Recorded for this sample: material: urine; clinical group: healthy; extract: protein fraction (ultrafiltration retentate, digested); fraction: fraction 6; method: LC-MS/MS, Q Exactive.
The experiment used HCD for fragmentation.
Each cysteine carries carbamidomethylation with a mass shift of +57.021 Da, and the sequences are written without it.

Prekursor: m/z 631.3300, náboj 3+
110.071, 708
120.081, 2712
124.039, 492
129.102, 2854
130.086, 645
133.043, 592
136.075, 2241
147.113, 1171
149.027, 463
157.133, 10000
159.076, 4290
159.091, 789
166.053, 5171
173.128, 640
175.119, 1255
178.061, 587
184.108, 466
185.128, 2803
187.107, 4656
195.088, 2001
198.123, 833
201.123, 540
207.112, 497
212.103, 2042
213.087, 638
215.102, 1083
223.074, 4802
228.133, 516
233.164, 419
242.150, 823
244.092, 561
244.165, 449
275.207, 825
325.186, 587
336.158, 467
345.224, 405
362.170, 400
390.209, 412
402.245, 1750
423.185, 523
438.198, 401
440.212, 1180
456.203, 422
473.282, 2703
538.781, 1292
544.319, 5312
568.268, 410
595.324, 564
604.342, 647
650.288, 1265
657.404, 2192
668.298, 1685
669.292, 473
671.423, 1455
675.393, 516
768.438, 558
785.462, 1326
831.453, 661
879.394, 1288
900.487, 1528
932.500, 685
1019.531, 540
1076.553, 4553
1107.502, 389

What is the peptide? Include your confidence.
GHPSSTTPNLDQLAAGGLR, probability 90%

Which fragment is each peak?
110.071: imm(H), 175.119: y1, 195.088: b2, 228.133: int GGL, 325.186: int PNL, 345.224: y3, 402.245: y4, 440.212: int PNLD, 473.282: y5, 544.319: y6, 568.268: int PNLDQ, 650.288: b7-H2O, 657.404: y7, 668.298: b7, 768.438: y8-NH3, 785.462: y8, 879.394: b9, 900.487: y9, 1107.502: b11

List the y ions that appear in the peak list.
y1, y3, y4, y5, y6, y7, y8 and y9.

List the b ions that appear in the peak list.
b2, b7, b9 and b11.

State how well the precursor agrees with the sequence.
The expected m/z is 631.3255, making the error +7.1 ppm.